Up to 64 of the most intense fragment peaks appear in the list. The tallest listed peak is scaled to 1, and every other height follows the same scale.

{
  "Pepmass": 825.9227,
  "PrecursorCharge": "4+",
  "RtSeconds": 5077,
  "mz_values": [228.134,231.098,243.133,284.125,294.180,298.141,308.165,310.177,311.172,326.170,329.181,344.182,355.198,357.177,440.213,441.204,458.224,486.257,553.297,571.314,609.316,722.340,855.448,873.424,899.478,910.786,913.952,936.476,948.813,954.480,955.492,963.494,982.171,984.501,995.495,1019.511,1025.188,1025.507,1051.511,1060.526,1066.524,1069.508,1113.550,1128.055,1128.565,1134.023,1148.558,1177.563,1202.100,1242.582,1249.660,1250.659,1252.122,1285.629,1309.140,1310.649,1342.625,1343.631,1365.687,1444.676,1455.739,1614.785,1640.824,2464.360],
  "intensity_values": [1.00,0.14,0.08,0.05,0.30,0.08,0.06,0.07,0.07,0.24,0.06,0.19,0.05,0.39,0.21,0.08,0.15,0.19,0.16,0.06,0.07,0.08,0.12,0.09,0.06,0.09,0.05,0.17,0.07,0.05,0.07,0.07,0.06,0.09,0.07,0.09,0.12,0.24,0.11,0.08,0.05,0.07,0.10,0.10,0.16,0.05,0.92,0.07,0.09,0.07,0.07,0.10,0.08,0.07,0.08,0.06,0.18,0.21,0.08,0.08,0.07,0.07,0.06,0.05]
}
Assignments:
294.180 → y2
722.340 → y6
936.476 → y8
1051.511 → y9
1148.558 → y10
1285.629 → y11
1342.625 → y12
1455.739 → y13
1640.824 → y14
995.495 → y17 2+
1128.055 → y19 2+
1252.122 → y21 2+
1309.140 → y22 2+
1365.687 → y23 2+
910.786 → y23 3+
982.171 → y25 3+
1025.188 → y26 3+
228.134 → b2
357.177 → b3
458.224 → b4
571.314 → b5
899.478 → b8
440.213 → b4-H2O
441.204 → b4-NH3
553.297 → b5-H2O
329.181 → a3
231.098 → int ET
243.133 → int IE
326.170 → int IET-H2O
344.182 → int IET
1128.565 → y19 2+ M+1
1343.631 → y12 M+1
Peptide matches:
1) NIETIINTFHQYSVK(cam)LGHPDTLNQGEFK - more likely than not
2) NIETIINTFH(cam)QYSVKLGHPDTLNQGEFK - less likely
Organism: Homo sapiens
Precursor neutral mass: 3299.662 Da

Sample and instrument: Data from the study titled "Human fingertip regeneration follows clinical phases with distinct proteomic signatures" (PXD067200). Biological source: Homo sapiens. Sample details: material: wound fluid; clinical group: fingertip amputation wound; treatment: silicone finger cap. Protease for the digest: trypsin. Mass spectrometer: Q Exactive HF.